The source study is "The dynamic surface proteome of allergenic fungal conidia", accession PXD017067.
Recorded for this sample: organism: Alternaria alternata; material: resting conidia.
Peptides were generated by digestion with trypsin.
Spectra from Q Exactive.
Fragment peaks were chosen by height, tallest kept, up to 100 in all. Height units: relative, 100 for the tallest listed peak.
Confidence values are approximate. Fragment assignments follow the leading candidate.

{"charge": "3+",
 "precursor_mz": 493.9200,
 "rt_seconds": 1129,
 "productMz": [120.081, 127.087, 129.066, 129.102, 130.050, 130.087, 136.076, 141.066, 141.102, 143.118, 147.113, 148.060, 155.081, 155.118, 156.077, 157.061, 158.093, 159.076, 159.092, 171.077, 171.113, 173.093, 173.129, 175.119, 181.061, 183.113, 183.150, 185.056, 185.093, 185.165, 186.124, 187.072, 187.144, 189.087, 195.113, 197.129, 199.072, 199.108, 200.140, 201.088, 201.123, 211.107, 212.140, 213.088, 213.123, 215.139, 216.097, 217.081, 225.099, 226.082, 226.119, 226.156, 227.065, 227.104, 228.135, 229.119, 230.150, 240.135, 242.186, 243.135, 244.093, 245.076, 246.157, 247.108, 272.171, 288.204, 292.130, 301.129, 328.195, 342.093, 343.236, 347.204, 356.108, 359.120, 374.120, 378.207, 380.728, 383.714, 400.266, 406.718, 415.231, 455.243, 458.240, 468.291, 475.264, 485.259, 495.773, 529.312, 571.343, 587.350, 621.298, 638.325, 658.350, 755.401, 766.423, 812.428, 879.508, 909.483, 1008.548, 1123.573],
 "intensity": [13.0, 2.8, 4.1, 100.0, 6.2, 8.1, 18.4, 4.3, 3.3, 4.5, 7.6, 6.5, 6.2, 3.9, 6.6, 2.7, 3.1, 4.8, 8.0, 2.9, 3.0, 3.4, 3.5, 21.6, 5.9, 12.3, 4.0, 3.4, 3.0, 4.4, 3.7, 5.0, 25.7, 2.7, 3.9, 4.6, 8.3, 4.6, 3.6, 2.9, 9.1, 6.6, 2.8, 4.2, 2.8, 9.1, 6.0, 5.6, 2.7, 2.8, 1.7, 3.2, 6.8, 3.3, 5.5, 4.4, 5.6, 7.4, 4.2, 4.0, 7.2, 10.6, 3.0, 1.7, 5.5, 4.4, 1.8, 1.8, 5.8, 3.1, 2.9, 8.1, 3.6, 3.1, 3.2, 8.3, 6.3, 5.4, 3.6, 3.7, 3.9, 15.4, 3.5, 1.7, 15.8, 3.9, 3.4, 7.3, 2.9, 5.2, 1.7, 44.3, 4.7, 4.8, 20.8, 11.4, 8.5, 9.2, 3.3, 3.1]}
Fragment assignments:
  136.076 Y immonium
  158.093 y1-NH3
  175.119 y1
  200.140 a2
  211.107 b2-NH3
  228.135 b2
  246.157 y2
  347.204 y3
  356.108 internal-EDE-H2O
  359.120 internal-NED
  374.120 internal-EDE
  383.714 y6^2
  458.240 y4-NH3
  475.264 y4
  495.773 y8-H2O^2
  621.298 y5-NH3
  638.325 y5
  766.423 y6
  879.508 y7
  1008.548 y8
  1123.573 y9
Suggested sequence: LNEDELKYQTAR
Certainty: almost certain
PTMs: none
Formula: C63H102N18O23
Calculated monoisotopic mass: 1478.7365 Da
Precursor mass error: +1.1 ppm
Intensity explained: 27%
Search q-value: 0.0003